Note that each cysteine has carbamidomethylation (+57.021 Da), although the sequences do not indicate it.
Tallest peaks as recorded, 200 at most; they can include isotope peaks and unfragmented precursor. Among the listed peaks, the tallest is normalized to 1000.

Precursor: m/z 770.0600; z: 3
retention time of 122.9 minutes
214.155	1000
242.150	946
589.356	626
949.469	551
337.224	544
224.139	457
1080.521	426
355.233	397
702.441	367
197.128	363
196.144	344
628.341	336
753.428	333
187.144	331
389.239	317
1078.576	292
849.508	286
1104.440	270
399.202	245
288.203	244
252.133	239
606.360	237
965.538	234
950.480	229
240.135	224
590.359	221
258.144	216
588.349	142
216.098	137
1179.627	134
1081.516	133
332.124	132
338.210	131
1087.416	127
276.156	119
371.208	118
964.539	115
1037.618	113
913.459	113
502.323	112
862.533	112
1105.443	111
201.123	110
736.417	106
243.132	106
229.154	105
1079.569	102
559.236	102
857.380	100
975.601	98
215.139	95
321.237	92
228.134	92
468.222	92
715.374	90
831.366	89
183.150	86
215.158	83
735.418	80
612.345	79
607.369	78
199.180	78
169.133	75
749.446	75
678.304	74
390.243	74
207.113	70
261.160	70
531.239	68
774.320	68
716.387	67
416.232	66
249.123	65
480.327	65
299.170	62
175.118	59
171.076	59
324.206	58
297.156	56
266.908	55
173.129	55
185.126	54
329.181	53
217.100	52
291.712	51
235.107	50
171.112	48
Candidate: QIIPPGFCTN(deam)TNDFLSLLEK (tentative, 60%); or QIIPPGFCTNTNDFLSLLEK as its M+1 isotope (speculative, 35%)
Protein: Histone acetyltransferase type B catalytic subunit (HAT1, O14929) | Taxon: Homo sapiens | Observed mass: 2307.158 Da
Fragment matches, taking the likeliest candidate: internal LS-CO (173.129); internal LS (201.123); a2 (214.155); internal LE-CO (215.139); a2 isotope (215.158); internal TN (216.098); internal TN isotope (217.100); b2-H2O (224.139); b2 (242.150); internal LE (243.132); internal PPG (252.133); y2-H2O (258.144); internal FL (261.160); y2 (276.156); b3-H2O (337.224); b3-NH3 (338.210); b3 (355.233); y3 (389.239); y3 isotope (390.243); internal PPGF (399.202); y4 (502.323); internal PPGFC (559.236); b6-H2O (588.349); y5 (589.356); y5 isotope (590.359); b6 (606.360); b6 isotope (607.369); y6 (702.441); b7-H2O (735.418); b7 (753.428); y7 (849.508); b8 (913.459); y8 (964.539); y9 (1078.576); y10 (1179.627)

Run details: The sample analysed here came from Homo sapiens. Conditions of this sample: material: cultured cells; fraction: HILIC fraction 8. The proteins had been digested by trypsin. Spectra were acquired by HCD fragmentation.